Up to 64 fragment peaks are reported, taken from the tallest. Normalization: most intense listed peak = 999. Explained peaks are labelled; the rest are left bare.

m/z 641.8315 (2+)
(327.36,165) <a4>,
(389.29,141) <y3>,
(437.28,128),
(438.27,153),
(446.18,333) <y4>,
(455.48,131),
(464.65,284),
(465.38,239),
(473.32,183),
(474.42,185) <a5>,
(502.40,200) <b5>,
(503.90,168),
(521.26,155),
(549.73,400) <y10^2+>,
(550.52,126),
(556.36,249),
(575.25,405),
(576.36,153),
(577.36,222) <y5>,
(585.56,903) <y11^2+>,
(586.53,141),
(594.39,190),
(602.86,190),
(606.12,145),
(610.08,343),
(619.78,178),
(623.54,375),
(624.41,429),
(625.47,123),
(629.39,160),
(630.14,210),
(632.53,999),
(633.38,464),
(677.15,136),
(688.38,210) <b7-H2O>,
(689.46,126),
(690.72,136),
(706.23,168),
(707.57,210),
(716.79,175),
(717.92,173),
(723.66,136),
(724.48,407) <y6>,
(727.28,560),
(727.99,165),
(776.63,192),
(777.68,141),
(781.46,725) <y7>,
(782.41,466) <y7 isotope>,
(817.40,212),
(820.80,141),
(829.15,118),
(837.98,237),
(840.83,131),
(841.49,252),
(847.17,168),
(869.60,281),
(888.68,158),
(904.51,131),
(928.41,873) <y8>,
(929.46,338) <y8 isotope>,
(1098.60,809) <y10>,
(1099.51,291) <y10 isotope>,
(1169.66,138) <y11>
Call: IAGLM(+15.99)GFMGLEK
Probability correct: 99%
Other possibilities: n/a
Mods: oxidation on M5
Molecular formula: C57H95N13O16S2
Intensity explained: 39%
Backbone bonds with an ion: 8 of 11
Neutral mass: 1281.648 Da

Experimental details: The study's record names Bathymodiolus thermophilus and Bathymodiolus azoricus. The sample: material: gill tissue. Proteins were digested with trypsin. The fragment scans are low resolution (about ±0.5 m/z).